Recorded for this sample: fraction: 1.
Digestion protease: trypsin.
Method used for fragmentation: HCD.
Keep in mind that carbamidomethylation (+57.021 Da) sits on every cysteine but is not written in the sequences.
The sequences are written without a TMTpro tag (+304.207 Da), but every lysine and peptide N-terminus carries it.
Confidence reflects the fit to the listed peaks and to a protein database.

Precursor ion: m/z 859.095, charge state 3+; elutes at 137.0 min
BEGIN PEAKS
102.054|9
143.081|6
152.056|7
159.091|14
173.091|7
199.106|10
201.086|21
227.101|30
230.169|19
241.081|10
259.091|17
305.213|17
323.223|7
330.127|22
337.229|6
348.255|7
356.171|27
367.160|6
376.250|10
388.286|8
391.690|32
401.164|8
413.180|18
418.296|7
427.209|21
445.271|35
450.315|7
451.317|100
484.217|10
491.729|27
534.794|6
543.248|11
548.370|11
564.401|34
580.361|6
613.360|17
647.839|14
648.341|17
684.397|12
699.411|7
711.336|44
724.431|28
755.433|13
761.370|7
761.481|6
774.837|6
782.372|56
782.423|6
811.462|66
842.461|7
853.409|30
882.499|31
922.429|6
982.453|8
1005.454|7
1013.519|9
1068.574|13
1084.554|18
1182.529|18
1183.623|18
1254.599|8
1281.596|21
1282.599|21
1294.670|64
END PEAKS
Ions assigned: y1 +K (451.317), y2 +L (564.401), y3 +C (724.431), y4 +S (811.462), y5 +A (882.499), y6 +W (1068.574), y6++ (534.794), y8 +PE (1294.670), y8++ (647.839), b1 +A (376.250), b2 +S[Phospho] (543.248), b4 +PA (711.336), b5 +A (782.372), b6 +A (853.409), b7 +E (982.453), b9 +EA (1182.529), b10 +V (1281.596), b2-H3PO4 (445.271), b4-H3PO4 (613.360), b5-H3PO4 (684.397), b6-H3PO4 (755.433), b8-H3PO4 (1013.519), b9-H3PO4 (1084.554), b10-H3PO4 (1183.623), a1 (348.255), internal AA (143.081), internal AE-CO (173.091), internal PE-CO (199.106), internal AE (201.086), internal PE (227.101), internal EE-H2O (241.081), internal EE (259.091), internal AEE (330.127), internal AAEE (401.164), internal PEW (413.180), internal PEWA (484.217), E immonium (102.054), W immonium (159.091), whole tag (305.213), y8++ 13C (648.341), b10 13C (1282.599)
Top candidate: AS[Phospho]PAAAEEAVPEWASCLK
Confidence in the match: very strong
Runners-up: -
Mods: phosphorylation on S2 | Molecular formula: C98[13C]14H178N23[15N]4O37PS | Calculated mass: 2574.2686 Da | Measured neutral mass: 2574.263 Da